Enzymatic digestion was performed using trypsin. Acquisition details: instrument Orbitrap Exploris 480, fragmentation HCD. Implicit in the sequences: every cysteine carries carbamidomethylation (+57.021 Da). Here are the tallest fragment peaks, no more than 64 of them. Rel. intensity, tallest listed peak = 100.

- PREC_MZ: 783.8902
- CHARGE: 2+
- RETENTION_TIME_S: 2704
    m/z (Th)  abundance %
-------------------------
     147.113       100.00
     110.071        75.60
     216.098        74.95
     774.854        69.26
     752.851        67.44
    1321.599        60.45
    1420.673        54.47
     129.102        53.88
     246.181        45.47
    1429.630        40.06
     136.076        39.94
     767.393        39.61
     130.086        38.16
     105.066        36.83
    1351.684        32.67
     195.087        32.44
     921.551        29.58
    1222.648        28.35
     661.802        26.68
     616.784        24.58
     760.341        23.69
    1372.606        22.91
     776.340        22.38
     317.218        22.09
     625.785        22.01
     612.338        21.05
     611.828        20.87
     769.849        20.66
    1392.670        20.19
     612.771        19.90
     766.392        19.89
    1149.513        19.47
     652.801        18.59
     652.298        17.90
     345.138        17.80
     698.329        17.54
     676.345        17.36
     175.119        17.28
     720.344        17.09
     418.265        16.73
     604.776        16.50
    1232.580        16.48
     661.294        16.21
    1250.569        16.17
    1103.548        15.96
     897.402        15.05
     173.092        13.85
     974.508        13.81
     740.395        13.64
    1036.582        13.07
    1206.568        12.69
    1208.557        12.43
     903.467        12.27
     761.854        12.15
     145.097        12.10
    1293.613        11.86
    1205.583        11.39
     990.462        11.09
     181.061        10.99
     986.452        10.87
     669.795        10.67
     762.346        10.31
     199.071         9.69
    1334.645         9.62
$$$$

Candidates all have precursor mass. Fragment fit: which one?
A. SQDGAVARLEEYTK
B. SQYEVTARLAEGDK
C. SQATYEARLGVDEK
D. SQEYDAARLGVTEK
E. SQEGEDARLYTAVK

E: SQEGEDARLYTAVK. Matched b and y fragment ions: 5 for A, 5 for B, 5 for C, 8 for D and 18 for E.

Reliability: 0.99
Explained peaks: 147.113 y1 | 246.181 y2 | 317.218 y3 | 418.265 y4 | 921.551 y8 | 1036.582 y9 | 1222.648 y11 | 611.828 y11(2+) | 1351.684 y12 | 676.345 y12(2+) | 216.098 b2 | 345.138 b3 | 986.452 b9 | 1149.513 b10 | 1250.569 b11 | 625.785 b11(2+) | 1321.599 b12 | 1420.673 b13 | 129.102 y1-18 | 130.086 y1-17 | 1334.645 y12-17 | 199.071 b2-17 | 616.784 b11-18(2+) | 652.298 b12-18(2+) | 1293.613 a12 | 1392.670 a13 | 145.097 internal-TA-28 | 173.092 internal-TA | 136.076 imm. Y | 652.801 b12-18(2+) iso1